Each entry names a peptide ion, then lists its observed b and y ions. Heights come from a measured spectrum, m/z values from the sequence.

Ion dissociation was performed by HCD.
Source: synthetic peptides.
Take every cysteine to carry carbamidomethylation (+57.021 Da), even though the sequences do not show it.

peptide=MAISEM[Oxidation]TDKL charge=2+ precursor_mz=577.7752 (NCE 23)
MZ 132.102 INT 4 = y1
MZ 203.085 INT 64 = b2
MZ 260.197 INT 5 = y2
MZ 316.169 INT 25 = b3
MZ 375.224 INT 2 = y3
MZ 403.201 INT 4 = b4
MZ 476.271 INT 5 = y4
MZ 476.736 INT 36 = y8(2+)
MZ 512.228 INT 13 = b9(2+)
MZ 532.244 INT 3 = b5
MZ 623.307 INT 7 = y5
MZ 679.279 INT 3 = b6
MZ 752.349 INT 13 = y6
MZ 780.327 INT 1 = b7
MZ 839.382 INT 100 = y7
MZ 895.354 INT 12 = b8
MZ 952.466 INT 76 = y8
MZ 1023.503 INT 39 = y9

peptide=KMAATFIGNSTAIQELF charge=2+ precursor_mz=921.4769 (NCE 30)
MZ 166.086 INT 77 = y1
MZ 260.143 INT 4 = b2
MZ 279.170 INT 62 = y2
MZ 331.180 INT 17 = b3
MZ 402.217 INT 31 = b4
MZ 408.213 INT 12 = y3
MZ 467.744 INT 5 = b9(2+)
MZ 503.265 INT 35 = b5
MZ 511.260 INT 7 = b10(2+)
MZ 536.271 INT 25 = y4
MZ 561.784 INT 10 = b11(2+)
MZ 597.303 INT 39 = b12(2+)
MZ 649.356 INT 8 = y5
MZ 650.333 INT 44 = b6
MZ 653.845 INT 20 = b13(2+)
MZ 717.874 INT 19 = b14(2+)
MZ 763.417 INT 100 = b7
MZ 782.395 INT 73 = b15(2+)
MZ 820.439 INT 13 = b8
MZ 821.440 INT 6 = y7
MZ 838.937 INT 7 = b16(2+)
MZ 934.482 INT 22 = b9
MZ 1021.514 INT 15 = b10
MZ 1122.561 INT 18 = b11
MZ 1192.621 INT 4 = y11
MZ 1193.598 INT 98 = b12
MZ 1306.682 INT 63 = b13

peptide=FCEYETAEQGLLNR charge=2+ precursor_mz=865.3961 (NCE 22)
MZ 175.119 INT 13 = y1
MZ 289.162 INT 33 = y2
MZ 308.106 INT 58 = b2
MZ 402.246 INT 41 = y3
MZ 437.149 INT 54 = b3
MZ 515.330 INT 8 = y4
MZ 572.352 INT 54 = y5
MZ 600.212 INT 32 = b4
MZ 700.410 INT 46 = y6
MZ 711.847 INT 5 = y12(2+)
MZ 729.255 INT 32 = b5
MZ 791.862 INT 19 = y13(2+)
MZ 829.453 INT 60 = y7
MZ 830.303 INT 14 = b6
MZ 900.490 INT 56 = y8
MZ 901.340 INT 17 = b7
MZ 1001.537 INT 100 = y9
MZ 1030.382 INT 20 = b8
MZ 1130.580 INT 69 = y10
MZ 1158.441 INT 19 = b9
MZ 1215.462 INT 7 = b10
MZ 1293.643 INT 62 = y11
MZ 1328.546 INT 20 = b11
MZ 1422.686 INT 69 = y12
MZ 1441.630 INT 10 = b12
MZ 1555.673 INT 3 = b13

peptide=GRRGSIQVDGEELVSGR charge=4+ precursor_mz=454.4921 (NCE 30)
MZ 175.119 INT 5 = y1
MZ 209.624 INT 4 = y4(2+)
MZ 232.140 INT 7 = y2
MZ 266.166 INT 2 = y5(2+)
MZ 319.172 INT 62 = y3
MZ 378.217 INT 7 = b7(2+)
MZ 418.241 INT 60 = y4
MZ 427.751 INT 5 = b8(2+)
MZ 485.265 INT 39 = b9(2+)
MZ 513.776 INT 18 = b10(2+)
MZ 514.284 INT 9 = b5
MZ 531.325 INT 16 = y5
MZ 578.297 INT 48 = b11(2+)
MZ 642.818 INT 100 = b12(2+)
MZ 660.367 INT 4 = y6
MZ 699.360 INT 20 = b13(2+)

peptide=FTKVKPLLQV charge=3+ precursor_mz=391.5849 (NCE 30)
MZ 118.086 INT 100 = y1
MZ 246.145 INT 3 = y2
MZ 249.123 INT 55 = b2
MZ 302.694 INT 3 = b5(2+)
MZ 351.221 INT 6 = b6(2+)
MZ 377.218 INT 17 = b3
MZ 407.763 INT 61 = b7(2+)
MZ 464.305 INT 44 = b8(2+)
MZ 476.287 INT 38 = b4
MZ 528.334 INT 3 = b9(2+)
MZ 604.382 INT 8 = b5
MZ 701.434 INT 3 = b6
MZ 796.529 INT 2 = y7
MZ 814.519 INT 9 = b7
MZ 927.603 INT 4 = b8

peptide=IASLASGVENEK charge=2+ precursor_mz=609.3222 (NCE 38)
MZ 147.113 INT 18 = y1
MZ 185.128 INT 100 = b2
MZ 272.160 INT 74 = b3
MZ 276.155 INT 15 = y2
MZ 381.685 INT 1 = y7(2+)
MZ 385.245 INT 2 = b4
MZ 390.198 INT 57 = y3
MZ 417.204 INT 1 = y8(2+)
MZ 519.241 INT 49 = y4
MZ 618.309 INT 13 = y5
MZ 675.331 INT 38 = y6
MZ 762.363 INT 76 = y7
MZ 833.400 INT 76 = y8
MZ 946.484 INT 13 = y9
MZ 1033.516 INT 26 = y10
MZ 1104.553 INT 14 = y11

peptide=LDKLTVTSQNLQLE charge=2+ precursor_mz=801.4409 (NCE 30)
MZ 148.060 INT 61 = y1
MZ 229.118 INT 9 = b2
MZ 261.145 INT 100 = y2
MZ 357.213 INT 25 = b3
MZ 389.203 INT 21 = y3
MZ 470.297 INT 37 = b4
MZ 493.779 INT 4 = b9(2+)
MZ 502.287 INT 4 = y4
MZ 550.801 INT 28 = b10(2+)
MZ 571.345 INT 32 = b5
MZ 607.343 INT 24 = b11(2+)
MZ 670.413 INT 55 = b6
MZ 671.372 INT 16 = b12(2+)
MZ 727.914 INT 7 = b13(2+)
MZ 744.389 INT 9 = y6
MZ 771.461 INT 23 = b7
MZ 858.493 INT 9 = b8
MZ 932.468 INT 6 = y8
MZ 986.552 INT 17 = b9
MZ 1031.537 INT 4 = y9
MZ 1100.595 INT 32 = b10
MZ 1213.679 INT 28 = b11
MZ 1341.737 INT 25 = b12

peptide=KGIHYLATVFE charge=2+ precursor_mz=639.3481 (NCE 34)
MZ 148.060 INT 75 = y1
MZ 295.129 INT 100 = y2
MZ 299.208 INT 2 = b3
MZ 356.711 INT 3 = b6(2+)
MZ 392.229 INT 8 = b7(2+)
MZ 436.267 INT 9 = b4
MZ 442.753 INT 20 = b8(2+)
MZ 492.287 INT 12 = b9(2+)
MZ 565.821 INT 3 = b10(2+)
MZ 599.330 INT 9 = b5
MZ 712.414 INT 10 = b6
MZ 783.451 INT 12 = b7
MZ 884.499 INT 23 = b8
MZ 983.567 INT 34 = b9
MZ 1130.636 INT 6 = b10

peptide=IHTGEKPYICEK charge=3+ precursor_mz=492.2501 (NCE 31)
MZ 147.113 INT 12 = y1
MZ 251.150 INT 83 = b2
MZ 276.155 INT 6 = y2
MZ 352.198 INT 10 = b3
MZ 382.208 INT 2 = b7(2+)
MZ 405.197 INT 64 = y6(2+)
MZ 409.219 INT 2 = b4
MZ 436.186 INT 27 = y3
MZ 463.740 INT 3 = b8(2+)
MZ 469.244 INT 10 = y7(2+)
MZ 533.766 INT 2 = y8(2+)
MZ 538.262 INT 10 = b5
MZ 549.270 INT 31 = y4
MZ 562.276 INT 17 = y9(2+)
MZ 600.298 INT 2 = b10(2+)
MZ 612.800 INT 100 = y10(2+)
MZ 664.819 INT 2 = b11(2+)
MZ 666.357 INT 5 = b6
MZ 681.330 INT 17 = y11(2+)
MZ 712.333 INT 25 = y5
MZ 809.386 INT 68 = y6
MZ 937.481 INT 4 = y7
MZ 1123.545 INT 3 = y9

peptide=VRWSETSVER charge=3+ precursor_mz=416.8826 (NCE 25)
MZ 175.119 INT 24 = y1
MZ 245.635 INT 7 = y4(2+)
MZ 256.177 INT 14 = b2
MZ 296.158 INT 9 = y5(2+)
MZ 304.162 INT 43 = y2
MZ 329.669 INT 14 = b5(2+)
MZ 380.193 INT 6 = b6(2+)
MZ 403.230 INT 62 = y3
MZ 442.256 INT 6 = b3
MZ 490.262 INT 100 = y4
MZ 529.288 INT 35 = b4
MZ 591.310 INT 60 = y5
MZ 658.331 INT 69 = b5
MZ 759.378 INT 15 = b6
MZ 846.410 INT 6 = b7

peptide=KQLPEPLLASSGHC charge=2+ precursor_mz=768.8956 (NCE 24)
MZ 179.048 INT 9 = y1
MZ 257.161 INT 12 = b2
MZ 316.107 INT 11 = y2
MZ 370.245 INT 86 = b3
MZ 373.129 INT 6 = y3
MZ 460.161 INT 7 = y4
MZ 467.298 INT 2 = b4
MZ 471.229 INT 3 = y9(2+)
MZ 547.193 INT 20 = y5
MZ 584.277 INT 15 = y11(2+)
MZ 596.340 INT 23 = b5
MZ 618.230 INT 24 = y6
MZ 640.819 INT 13 = y12(2+)
MZ 679.875 INT 54 = b13(2+)
MZ 704.848 INT 16 = y13(2+)
MZ 731.314 INT 12 = y7
MZ 806.477 INT 6 = b7
MZ 844.398 INT 1 = y8
MZ 919.561 INT 11 = b8
MZ 941.451 INT 34 = y9
MZ 990.598 INT 9 = b9
MZ 1070.494 INT 4 = y10
MZ 1077.630 INT 4 = b10
MZ 1164.662 INT 3 = b11
MZ 1167.546 INT 100 = y11
MZ 1221.684 INT 7 = b12
MZ 1280.630 INT 26 = y12
MZ 1358.743 INT 3 = b13
MZ 1408.689 INT 5 = y13